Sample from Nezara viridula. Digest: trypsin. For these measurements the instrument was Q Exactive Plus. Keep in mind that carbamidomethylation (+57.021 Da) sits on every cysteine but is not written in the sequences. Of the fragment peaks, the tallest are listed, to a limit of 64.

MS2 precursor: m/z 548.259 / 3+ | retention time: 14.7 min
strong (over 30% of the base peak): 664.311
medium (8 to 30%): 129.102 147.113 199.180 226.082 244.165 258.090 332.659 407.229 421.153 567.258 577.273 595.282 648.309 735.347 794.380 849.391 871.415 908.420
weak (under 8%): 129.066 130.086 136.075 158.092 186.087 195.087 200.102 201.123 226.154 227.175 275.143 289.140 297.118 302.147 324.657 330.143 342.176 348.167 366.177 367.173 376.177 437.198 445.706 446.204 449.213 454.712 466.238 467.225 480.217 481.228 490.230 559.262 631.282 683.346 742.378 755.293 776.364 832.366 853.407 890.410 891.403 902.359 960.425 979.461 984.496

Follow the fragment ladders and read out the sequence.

The precursor at m/z 548.259, charge 3+, has a neutral mass of 1641.755 Da.

Take water plus a proton (19.018) as the start and read the y series from the C-terminus:
y1 147.113: +128.095 = K
y2 244.165: +97.052 = P
y3 407.229: +163.064 = Y
y4 567.258: +160.029 = C(+57.02)
y5 664.311: +97.053 = P
y6 735.347: +71.036 = A
y7 849.391: +114.044 = N
Gap between the last y ion and the whole peptide (MH+): 793.37 = a stretch that the mass alone does not identify

b series, reading in from the N-terminus, initial value a proton (1.007):
b ion 366.177: +365.170 = a stretch that the mass alone does not identify
b ion 467.225: +101.048 = T
b ion 595.282: +128.057 = Q
b ion 794.380: +199.098 = a gap, perhaps A + Q
b ion 908.420: +114.040 = N
b ion 979.461: +71.041 = A

Sequence with mass gaps: <gap 365.170>TQ<gap 199.098>NAPCYPK.

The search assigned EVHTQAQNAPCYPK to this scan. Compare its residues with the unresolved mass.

365.170 Da is EVH, whose residues add up to 365.170.
199.098 Da is AQ, whose residues add up to 199.096.
Whole peptide: calculated 1641.757 Da, measured 1641.755.

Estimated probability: 99%
Peak annotations: 147.113: y1, 244.165: y2, 407.229: y3, 567.258: y4, 664.311: y5, 332.659: y5^2+, 735.347: y6, 849.391: y7, 366.177: b3, 467.225: b4, 595.282: b5, 794.380: b7, 908.420: b8, 454.712: b8^2+, 979.461: b9, 490.230: b9^2+, 129.102: y1-H2O, 130.086: y1-NH3, 226.154: y2-H2O, 832.366: y7-NH3, 960.425: y8-NH3, 348.167: b3-H2O, 449.213: b4-H2O, 577.273: b5-H2O, 289.140: b5-H2O^2+, 648.309: b6-H2O, 324.657: b6-H2O^2+, 776.364: b7-H2O, 890.410: b8-H2O, 445.706: b8-H2O^2+, 446.204: b8-NH3^2+, 481.228: b9-H2O^2+, 201.123: a2, 158.092: internal-NA-CO, 186.087: internal-NA, 200.102: internal-QA, 258.090: internal-PC, 367.173: internal-HTQ, 421.153: internal-PCY, 466.238: internal-VHTQ, 136.075: immonium Y